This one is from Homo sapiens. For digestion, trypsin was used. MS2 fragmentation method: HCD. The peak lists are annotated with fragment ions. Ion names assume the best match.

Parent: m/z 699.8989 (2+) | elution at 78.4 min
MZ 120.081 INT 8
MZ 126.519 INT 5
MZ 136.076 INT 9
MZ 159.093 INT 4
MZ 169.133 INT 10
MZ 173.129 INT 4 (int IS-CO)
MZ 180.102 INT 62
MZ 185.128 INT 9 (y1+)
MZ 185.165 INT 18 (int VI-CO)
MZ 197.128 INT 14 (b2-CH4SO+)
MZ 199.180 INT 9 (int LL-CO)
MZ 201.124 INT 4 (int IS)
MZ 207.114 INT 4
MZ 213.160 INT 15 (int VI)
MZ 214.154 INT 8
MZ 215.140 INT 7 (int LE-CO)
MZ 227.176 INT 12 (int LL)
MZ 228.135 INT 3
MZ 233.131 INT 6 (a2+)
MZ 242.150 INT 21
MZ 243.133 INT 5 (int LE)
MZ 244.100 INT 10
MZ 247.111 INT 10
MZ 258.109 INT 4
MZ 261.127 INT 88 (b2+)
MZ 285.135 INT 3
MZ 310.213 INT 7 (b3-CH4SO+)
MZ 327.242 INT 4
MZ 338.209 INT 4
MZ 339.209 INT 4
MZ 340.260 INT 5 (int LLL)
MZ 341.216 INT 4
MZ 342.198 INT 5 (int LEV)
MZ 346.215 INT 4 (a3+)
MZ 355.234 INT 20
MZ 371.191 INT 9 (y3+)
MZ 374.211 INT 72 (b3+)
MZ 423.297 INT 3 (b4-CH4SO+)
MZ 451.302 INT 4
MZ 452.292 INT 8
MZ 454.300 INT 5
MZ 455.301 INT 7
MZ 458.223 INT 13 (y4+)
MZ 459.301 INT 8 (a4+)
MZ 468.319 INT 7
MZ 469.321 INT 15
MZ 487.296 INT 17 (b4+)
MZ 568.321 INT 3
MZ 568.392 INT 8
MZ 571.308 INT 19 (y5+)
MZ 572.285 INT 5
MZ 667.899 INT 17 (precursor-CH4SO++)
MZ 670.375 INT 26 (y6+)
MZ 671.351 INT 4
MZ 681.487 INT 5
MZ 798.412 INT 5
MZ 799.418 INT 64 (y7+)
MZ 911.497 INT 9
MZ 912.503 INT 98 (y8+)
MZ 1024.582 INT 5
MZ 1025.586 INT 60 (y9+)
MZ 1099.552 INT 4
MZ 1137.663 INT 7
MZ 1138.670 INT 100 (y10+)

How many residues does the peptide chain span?
Residue count: 12.

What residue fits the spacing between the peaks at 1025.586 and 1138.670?
The peaks are 113.084 apart, matching leucine or isoleucine (L/I) with residue mass 113.084.

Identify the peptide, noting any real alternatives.
LM(+15.99)LLLEVISGER(+10.01) (0.99)